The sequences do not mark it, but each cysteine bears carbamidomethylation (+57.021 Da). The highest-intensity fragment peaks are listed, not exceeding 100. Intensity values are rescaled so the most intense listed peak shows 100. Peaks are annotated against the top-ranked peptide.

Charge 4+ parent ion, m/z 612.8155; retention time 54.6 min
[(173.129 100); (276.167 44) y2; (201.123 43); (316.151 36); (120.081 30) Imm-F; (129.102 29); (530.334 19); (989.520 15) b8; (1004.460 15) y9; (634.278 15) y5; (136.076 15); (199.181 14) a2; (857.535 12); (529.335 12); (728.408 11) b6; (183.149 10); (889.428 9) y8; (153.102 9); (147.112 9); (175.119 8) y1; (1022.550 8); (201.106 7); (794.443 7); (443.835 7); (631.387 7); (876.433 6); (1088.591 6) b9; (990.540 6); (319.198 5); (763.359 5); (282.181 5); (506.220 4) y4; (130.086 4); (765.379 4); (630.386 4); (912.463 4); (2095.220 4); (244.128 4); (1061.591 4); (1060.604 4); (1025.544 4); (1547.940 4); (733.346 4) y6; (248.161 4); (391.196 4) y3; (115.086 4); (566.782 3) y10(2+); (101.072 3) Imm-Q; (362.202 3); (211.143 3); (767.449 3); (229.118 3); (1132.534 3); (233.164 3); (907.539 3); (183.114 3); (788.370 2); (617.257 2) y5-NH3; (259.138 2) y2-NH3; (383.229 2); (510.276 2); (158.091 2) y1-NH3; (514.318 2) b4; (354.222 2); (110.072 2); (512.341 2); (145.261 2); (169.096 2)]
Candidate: IIMRVDFNVPMKDGVVQDDTR
Certainty: near certain
PTMs: none | Formula: C105H174N30O33S2 | Calculated monoisotopic mass: 2447.2301 Da | Mass error: +1.1 ppm | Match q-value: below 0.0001 | Order not shown by the fragments: I1-R4, V5-D6, F7-N8, P10-M11, G14-V15
Probably co-isolated: SLDLYTPLATK (2+), giving y1 (147.112); b2 (201.123); y2 (248.161); b3 (316.151); y3 (319.198); y5 (529.335); y6 (630.386)

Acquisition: The sample: material: cell pellet. Cleavage enzyme: trypsin. Data were collected on Q Exactive.